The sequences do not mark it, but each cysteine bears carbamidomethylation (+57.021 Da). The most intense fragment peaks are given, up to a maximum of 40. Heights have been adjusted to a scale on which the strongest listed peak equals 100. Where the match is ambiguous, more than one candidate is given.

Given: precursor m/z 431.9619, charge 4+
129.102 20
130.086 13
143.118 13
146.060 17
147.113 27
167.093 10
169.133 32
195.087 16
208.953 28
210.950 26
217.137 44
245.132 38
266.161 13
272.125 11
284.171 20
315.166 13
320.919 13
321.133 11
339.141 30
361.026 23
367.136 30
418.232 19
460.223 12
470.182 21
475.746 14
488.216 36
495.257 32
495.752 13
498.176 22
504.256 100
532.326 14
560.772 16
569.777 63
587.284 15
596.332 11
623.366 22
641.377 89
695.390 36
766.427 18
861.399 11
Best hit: LMAN(deam)GVMGDGHPLFHK
Estimated probability: 99%
Mods: deamidation on N4 | Molecular formula: C76H117N21O21S2 | Monoisotopic mass: 1723.8174 Da | Precursor error: +0.6 ppm | Intensity explained: 60% | Backbone bonds with an ion: 9 of 15 | From protein: Chromodomain-helicase-DNA-binding protein 8 (CHD8, Q9HCK8) | Protein's organism: Homo sapiens | Precursor neutral mass: 1723.818 Da | Residues the ladder does not order: L1-M2, A3-G5, G10-H11, P12-F14
Peak assignments:
m/z 504.256: y9++
m/z 641.377: y5
m/z 569.777: y10++
m/z 217.137: a2
m/z 245.132: b2
m/z 488.216: b5
m/z 367.136: int. GDGH
m/z 147.113: y1
m/z 129.102: y1-H2O
m/z 284.171: y2
m/z 418.232: y7++
m/z 195.087: int. GH
m/z 560.772: y10-H2O++
m/z 587.284: b6
m/z 475.746: y8++
m/z 130.086: y1-NH3
m/z 266.161: y2-H2O
m/z 460.223: a5
m/z 272.125: int. N(deam)GV
m/z 167.093: int. GH-CO

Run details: The sample was sourced from Homo sapiens. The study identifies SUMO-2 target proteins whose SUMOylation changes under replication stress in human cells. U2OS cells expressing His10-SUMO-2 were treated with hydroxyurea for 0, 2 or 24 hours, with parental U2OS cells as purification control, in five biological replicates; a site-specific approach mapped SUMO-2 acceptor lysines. Cleavage enzyme: trypsin. Fragmentation type: HCD.